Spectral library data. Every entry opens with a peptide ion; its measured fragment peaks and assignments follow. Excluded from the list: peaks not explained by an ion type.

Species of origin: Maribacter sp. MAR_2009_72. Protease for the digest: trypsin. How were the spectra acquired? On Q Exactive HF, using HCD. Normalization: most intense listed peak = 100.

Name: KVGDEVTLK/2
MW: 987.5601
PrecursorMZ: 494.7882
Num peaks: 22
72.081 30 immonium V
74.060 8 immonium T
84.044 4 immonium E-H2O
84.081 83 immonium K-NH3
86.097 37 immonium L/I
101.107 9 a1
102.055 5 immonium E
129.102 100 y1-H2O
130.086 18 y1-NH3
147.112 38 y1
228.171 3 b2
260.196 7 y2
302.096 3 int GDE
361.242 4 y3
401.165 4 int VGDE
460.313 4 y4
485.774 5 p-H2O++
486.273 10 p-NH3++
589.360 3 y5
729.378 5 b7
761.401 26 y7
860.468 16 y8
Confidence: 99%

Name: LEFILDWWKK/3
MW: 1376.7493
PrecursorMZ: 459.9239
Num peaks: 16
102.055 23 immonium E
120.081 100 immonium F
129.102 50 y1-H2O
130.086 16 y1-NH3
147.113 23 y1
159.092 25 immonium W
215.139 55 a2
243.135 20 b2
275.207 12 y2
390.204 8 b3
415.194 10 int LDW
623.834 9 y9-H2O++
647.365 24 y4
762.389 30 y5
875.476 45 y6
988.552 10 y7
Confidence: 99%

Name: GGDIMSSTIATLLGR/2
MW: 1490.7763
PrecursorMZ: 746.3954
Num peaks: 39
104.053 6 immonium M
115.050 4 b2
143.118 2 int LG-CO
158.092 5 y1-NH3
171.113 2 int LG
175.119 8 y1
187.144 1 int TI-CO
197.128 2 int TI-H2O
201.123 13 int DI-CO
215.115 1 y2-NH3
215.139 2 int TI
217.137 7 int IM-CO
219.080 3 int MS
229.118 4 int DI
230.077 43 b3
232.140 15 y2
245.132 4 int IM
315.167 43 a4
328.195 2 y3-NH3
343.162 22 b4
345.225 10 y3
446.206 9 a5
456.193 1 b5-H2O
458.308 9 y4
474.200 6 b5
533.240 2 a6
559.357 19 y5
561.229 3 b6
613.370 1 y6-NH3
630.393 40 y6
731.308 2 b8-H2O
743.478 24 y7
844.526 28 y8
913.542 2 y9-H2O
931.557 41 y9
1000.583 6 y10-H2O
1018.589 100 y10
1131.620 6 y11-H2O
1149.631 66 y11
Confidence: 99%

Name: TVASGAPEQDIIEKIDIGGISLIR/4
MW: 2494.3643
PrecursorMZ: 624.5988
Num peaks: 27
173.129 100 a2
175.119 29 y1
198.087 17 int ASG-H2O
201.123 63 b2
216.098 14 int ASG
240.134 16 int VAS-H2O
244.164 10 a3
258.143 10 int VAS
287.134 12 int ASGA
288.203 16 y2
355.161 20 int PEQ
398.201 10 b5-H2O
401.283 11 y3
469.239 32 b6-H2O
470.188 36 int PEQD
487.250 19 b6
488.320 70 y4
592.873 13 y11++
658.424 34 y6
713.929 14 y13++
715.447 81 y7
770.467 11 y14++
827.991 17 y15++
828.523 29 y8
943.557 47 y9
1005.076 16 y18++
1056.644 30 y10
Confidence: 99%

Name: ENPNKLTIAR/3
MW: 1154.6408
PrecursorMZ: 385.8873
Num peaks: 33
84.045 97 immonium E-H2O
84.081 16 immonium K-NH3
86.097 76 immonium L/I
87.055 5 immonium N
102.055 28 a1
158.091 10 y1-NH3
175.119 42 y1
180.123 6 y3++
184.107 15 int NP-CO
185.128 5 int IA
212.103 35 int NP
216.097 8 a2
226.081 55 b2-H2O
229.128 17 y2-NH3
243.144 7 int NK
244.091 11 b2
246.156 57 y2
304.858 23 y8+++
340.199 21 int PNK
351.235 10 y6++
356.228 8 int NKL
359.239 62 y3
399.747 8 y7-NH3++
408.257 17 y7++
447.779 12 y8-H2O++
448.271 14 y8-NH3++
453.278 8 int PNKL
456.783 53 y8++
460.286 100 y4
573.370 55 y5
678.354 6 b6-H2O
701.467 35 y6
815.505 14 y7
Confidence: 99%